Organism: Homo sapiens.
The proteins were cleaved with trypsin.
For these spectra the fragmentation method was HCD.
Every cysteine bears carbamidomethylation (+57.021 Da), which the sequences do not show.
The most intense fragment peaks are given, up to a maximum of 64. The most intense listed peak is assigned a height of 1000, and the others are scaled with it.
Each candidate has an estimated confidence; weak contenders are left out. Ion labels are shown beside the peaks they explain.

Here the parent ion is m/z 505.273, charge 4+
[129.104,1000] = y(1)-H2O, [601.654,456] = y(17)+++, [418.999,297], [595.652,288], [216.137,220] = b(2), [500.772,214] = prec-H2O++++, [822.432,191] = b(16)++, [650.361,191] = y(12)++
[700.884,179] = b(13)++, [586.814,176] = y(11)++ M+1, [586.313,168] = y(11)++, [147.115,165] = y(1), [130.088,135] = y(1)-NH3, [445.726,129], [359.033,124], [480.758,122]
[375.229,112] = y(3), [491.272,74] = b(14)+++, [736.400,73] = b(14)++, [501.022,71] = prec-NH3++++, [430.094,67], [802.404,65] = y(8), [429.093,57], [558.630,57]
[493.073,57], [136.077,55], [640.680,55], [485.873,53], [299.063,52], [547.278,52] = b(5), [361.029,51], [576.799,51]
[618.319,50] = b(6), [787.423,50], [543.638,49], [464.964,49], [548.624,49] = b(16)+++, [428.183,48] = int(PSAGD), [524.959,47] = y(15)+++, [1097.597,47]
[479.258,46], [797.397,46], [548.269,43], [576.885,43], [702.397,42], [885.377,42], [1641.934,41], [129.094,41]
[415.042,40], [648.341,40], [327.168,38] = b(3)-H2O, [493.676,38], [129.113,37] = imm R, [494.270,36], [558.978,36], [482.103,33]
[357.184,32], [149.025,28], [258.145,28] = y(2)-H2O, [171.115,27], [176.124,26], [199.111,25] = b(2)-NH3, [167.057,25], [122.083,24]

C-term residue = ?
Lysine (K).

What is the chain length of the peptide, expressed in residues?
19 residues long.

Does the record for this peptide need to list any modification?
No, none to report.

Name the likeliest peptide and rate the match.
SKETTATKNRVPSAGDVEK, near certain

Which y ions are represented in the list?
y1, y3, y8, y11, y12, y15 and y17.

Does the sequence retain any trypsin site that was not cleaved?
Missed cleavages: 3; C-terminal to K2, K8 and R10.

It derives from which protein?
Mitochondrial import receptor subunit TOM34 (TOMM34, Q15785), residues 174 to 192.

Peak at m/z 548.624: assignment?
mz=548.624; ion=b(16)+++; description=the first 16 residues (SKETTATKNRVPSAGD), charge 3+